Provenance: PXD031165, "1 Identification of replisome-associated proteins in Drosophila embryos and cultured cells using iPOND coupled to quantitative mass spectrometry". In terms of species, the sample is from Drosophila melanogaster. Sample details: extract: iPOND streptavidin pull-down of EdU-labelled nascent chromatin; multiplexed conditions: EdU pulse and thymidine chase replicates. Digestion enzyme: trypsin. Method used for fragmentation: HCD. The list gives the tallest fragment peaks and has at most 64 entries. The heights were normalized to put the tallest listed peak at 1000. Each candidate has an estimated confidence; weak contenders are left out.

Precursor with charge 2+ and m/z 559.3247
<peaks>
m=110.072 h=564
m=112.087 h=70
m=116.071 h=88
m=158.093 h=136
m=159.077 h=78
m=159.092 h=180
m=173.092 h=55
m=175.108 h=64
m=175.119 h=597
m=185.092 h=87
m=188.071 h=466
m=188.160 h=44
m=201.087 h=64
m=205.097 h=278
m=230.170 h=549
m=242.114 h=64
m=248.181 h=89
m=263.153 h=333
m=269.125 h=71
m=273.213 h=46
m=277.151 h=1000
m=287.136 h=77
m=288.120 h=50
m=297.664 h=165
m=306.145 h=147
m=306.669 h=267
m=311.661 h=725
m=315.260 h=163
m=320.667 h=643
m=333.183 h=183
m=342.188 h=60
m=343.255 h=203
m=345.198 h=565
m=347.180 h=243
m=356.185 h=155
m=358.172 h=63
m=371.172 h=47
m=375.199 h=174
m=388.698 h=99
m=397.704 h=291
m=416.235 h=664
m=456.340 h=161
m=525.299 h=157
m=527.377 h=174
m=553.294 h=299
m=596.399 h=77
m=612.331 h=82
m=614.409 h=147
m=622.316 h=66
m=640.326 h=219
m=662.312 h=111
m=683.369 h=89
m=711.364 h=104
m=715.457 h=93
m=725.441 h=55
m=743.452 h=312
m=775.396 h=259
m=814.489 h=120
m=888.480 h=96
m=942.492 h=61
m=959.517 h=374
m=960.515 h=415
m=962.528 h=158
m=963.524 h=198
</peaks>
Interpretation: (+229.16)-ILASEAER
Confidence: 99%
PTMs: a TMT 6/10/11-plex tag on the N-terminus | Formula: C45[13C]4H85N12[15N]O16 | Monoisotopic mass: 1116.6342 Da | Error: +0.6 ppm | Matched intensity: 26% | Backbone bonds with an ion: 7 of 7 | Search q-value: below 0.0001 | Source protein: SD03319p (Stoml2, Q8T3K9) | Neutral mass: 1116.635 Da | Residues the ladder does not order: none
Explained peaks:
<peaks>
m=110.072 h=564 ?
m=112.087 h=70 imm. R-17
m=116.071 h=88 ?
m=158.093 h=136 y1-17
m=159.077 h=78 ?
m=159.092 h=180 ?
m=173.092 h=55 ?
m=175.108 h=64 ?
m=175.119 h=597 y1
m=185.092 h=87 ?
m=188.071 h=466 ?
m=188.160 h=44 ?
m=201.087 h=64 ?
m=205.097 h=278 ?
m=230.170 h=549 intact tag
m=242.114 h=64 ?
m=248.181 h=89 ?
m=263.153 h=333 ?
m=269.125 h=71 ?
m=273.213 h=46 ?
m=277.151 h=1000 ?
m=287.136 h=77 y2-17
m=288.120 h=50 internal ASE
m=297.664 h=165 ?
m=306.145 h=147 ?
m=306.669 h=267 ?
m=311.661 h=725 ?
m=315.260 h=163 a1
m=320.667 h=643 ?
m=333.183 h=183 ?
m=342.188 h=60 ?
m=343.255 h=203 b1
m=345.198 h=565 ?
m=347.180 h=243 ?
m=356.185 h=155 ?
m=358.172 h=63 y3-17
m=371.172 h=47 ?
m=375.199 h=174 y3
m=388.698 h=99 ?
m=397.704 h=291 ?
m=416.235 h=664 ?
m=456.340 h=161 b2
m=525.299 h=157 ?
m=527.377 h=174 b3
m=553.294 h=299 ?
m=596.399 h=77 b4-18
m=612.331 h=82 ?
m=614.409 h=147 b4
m=622.316 h=66 ?
m=640.326 h=219 ?
m=662.312 h=111 y6
m=683.369 h=89 ?
m=711.364 h=104 ?
m=715.457 h=93 a5
m=725.441 h=55 b5-18
m=743.452 h=312 b5
m=775.396 h=259 y7
m=814.489 h=120 b6
m=888.480 h=96 ?
m=942.492 h=61 ?
m=959.517 h=374 ?
m=960.515 h=415 ?
m=962.528 h=158 ?
m=963.524 h=198 ?
</peaks>